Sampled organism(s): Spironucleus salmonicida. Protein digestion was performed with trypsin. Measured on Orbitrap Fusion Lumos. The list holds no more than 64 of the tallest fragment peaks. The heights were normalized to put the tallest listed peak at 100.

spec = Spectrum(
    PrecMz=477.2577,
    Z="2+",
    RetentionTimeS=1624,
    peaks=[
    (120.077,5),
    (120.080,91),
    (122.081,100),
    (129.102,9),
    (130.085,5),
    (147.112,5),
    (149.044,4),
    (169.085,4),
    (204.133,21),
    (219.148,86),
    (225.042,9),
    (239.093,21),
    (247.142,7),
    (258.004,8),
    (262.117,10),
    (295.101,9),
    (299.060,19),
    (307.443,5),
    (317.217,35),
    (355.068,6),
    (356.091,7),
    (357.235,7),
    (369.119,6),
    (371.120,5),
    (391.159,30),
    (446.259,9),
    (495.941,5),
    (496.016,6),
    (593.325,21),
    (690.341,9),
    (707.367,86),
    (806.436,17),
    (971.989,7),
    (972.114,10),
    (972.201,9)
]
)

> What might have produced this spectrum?
FVNFELGK
Confidence: 99%

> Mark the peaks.
Imm-F = 120.080; y1-H2O = 129.102; y1-NH3 = 130.085; y1 = 147.112; y2 = 204.133; a2 = 219.148; b2 = 247.142; NF internal = 262.117; y3 = 317.217; NFE internal = 391.159; y4 = 446.259; y5 = 593.325; y6-NH3 = 690.341; y6 = 707.367; y7 = 806.436

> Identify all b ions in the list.
b2.